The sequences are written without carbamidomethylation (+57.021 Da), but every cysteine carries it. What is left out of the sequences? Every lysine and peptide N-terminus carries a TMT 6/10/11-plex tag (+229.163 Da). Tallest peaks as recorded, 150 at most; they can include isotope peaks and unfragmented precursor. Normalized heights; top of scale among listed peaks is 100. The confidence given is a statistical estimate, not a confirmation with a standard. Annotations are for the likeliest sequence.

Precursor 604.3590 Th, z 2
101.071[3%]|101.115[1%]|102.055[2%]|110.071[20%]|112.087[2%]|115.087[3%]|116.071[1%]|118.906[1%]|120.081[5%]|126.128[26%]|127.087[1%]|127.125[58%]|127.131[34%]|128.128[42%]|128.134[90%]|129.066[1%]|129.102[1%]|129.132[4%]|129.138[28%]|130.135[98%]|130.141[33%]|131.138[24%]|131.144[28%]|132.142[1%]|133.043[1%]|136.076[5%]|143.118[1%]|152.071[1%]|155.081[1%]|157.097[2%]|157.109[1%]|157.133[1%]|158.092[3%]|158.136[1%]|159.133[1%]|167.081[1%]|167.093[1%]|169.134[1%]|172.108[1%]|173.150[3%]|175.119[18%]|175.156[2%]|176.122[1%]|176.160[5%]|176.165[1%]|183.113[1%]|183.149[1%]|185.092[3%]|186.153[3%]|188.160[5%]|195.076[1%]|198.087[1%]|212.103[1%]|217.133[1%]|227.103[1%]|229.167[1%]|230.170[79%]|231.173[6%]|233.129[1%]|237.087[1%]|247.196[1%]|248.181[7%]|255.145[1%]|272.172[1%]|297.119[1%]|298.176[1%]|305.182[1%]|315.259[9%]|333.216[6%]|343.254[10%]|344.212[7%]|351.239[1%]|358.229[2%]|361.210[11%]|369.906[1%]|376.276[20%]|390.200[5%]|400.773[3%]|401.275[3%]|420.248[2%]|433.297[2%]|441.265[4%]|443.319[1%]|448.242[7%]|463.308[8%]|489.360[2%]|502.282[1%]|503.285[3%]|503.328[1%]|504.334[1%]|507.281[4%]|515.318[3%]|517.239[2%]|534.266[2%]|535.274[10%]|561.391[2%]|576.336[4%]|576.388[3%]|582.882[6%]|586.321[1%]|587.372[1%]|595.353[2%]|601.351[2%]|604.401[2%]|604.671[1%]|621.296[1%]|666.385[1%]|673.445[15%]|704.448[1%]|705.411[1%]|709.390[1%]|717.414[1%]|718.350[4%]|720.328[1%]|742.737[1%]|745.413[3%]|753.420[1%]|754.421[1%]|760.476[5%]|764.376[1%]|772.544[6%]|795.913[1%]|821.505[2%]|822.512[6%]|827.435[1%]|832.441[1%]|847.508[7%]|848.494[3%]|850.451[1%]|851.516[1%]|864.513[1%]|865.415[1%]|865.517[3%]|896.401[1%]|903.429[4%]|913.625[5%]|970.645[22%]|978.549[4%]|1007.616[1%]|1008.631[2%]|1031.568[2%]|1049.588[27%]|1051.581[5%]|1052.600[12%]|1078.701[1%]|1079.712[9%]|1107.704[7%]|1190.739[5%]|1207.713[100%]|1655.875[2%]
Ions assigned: 376.276 -> y1, 463.308 -> y2, 576.388 -> y3, 673.445 -> y4, 760.476 -> y5, 847.508 -> y6, 361.210 -> b1, 448.242 -> b2, 535.274 -> b3, 745.413 -> b5, 832.441 -> b6, 333.216 -> a1, 420.248 -> a2, 507.281 -> a3, 717.414 -> a5, 595.353 -> precursor-H2O(2+), 1207.713 -> precursor, 230.170 -> whole tag, 126.128 -> tag reporter, 127.125 -> tag reporter, 127.131 -> tag reporter, 128.128 -> tag reporter, 128.134 -> tag reporter, 129.132 -> tag reporter, 129.138 -> tag reporter, 130.135 -> tag reporter, 130.141 -> tag reporter, 131.138 -> tag reporter, 131.144 -> tag reporter, 132.142 -> tag reporter M+1, 231.173 -> whole tag M+1
ID: MSSPLSK [fair]; MSSPISK [speculative]
Mass alone cannot separate the I and L versions.
Measured neutral mass: 1206.703 Da

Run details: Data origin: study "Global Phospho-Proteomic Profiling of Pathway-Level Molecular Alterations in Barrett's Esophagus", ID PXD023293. organism=Homo sapiens. Pilot study mapping proteome and phosphoproteome changes in Barrett's esophagus lesions versus paired adjacent normal squamous tissue and biopsies from non-Barrett's patients. Two cohorts of ten biopsies each (discovery, deeply fractionated; validation, shallow) were TMT-multiplexed, with phosphopeptide enrichment. Experimental condition: material: esophageal biopsy; multiplexed: Barrett's esophagus, paired adjacent normal and non-Barrett's control biopsies. Enzymatic digestion was performed using trypsin. Instrument = Q Exactive HF-X. Where isotope peaks gave a fragment's charge, it was converted to its singly charged m/z.